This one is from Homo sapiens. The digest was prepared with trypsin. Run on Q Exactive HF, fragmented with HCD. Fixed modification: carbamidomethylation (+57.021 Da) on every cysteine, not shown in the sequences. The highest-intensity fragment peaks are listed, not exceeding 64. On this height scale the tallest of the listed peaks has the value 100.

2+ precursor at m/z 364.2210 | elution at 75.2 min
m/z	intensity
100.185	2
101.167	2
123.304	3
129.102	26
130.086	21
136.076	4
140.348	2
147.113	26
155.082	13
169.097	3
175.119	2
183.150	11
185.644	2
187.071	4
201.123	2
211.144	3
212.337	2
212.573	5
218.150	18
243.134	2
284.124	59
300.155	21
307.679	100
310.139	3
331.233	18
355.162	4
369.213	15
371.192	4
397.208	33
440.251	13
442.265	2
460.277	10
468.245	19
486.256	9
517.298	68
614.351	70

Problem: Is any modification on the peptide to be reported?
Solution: No modification to report.

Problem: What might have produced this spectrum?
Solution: LPGELAK 99%

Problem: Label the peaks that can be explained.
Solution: y1-H2O (129.10); y1-NH3 (130.09); y1 (147.11); int. PG (155.08); a2 (183.15); int. GE (187.07); y2-NH3 (201.12); b2 (211.14); y2 (218.15); int. EL (243.13); int. PGE (284.12); int. GEL (300.16); y6^2 (307.68); y3 (331.23); a4 (369.21); int. GELA (371.19); b4 (397.21); y4-H2O (442.27); y4 (460.28); int. PGELA (468.25); y5 (517.30); y6 (614.35)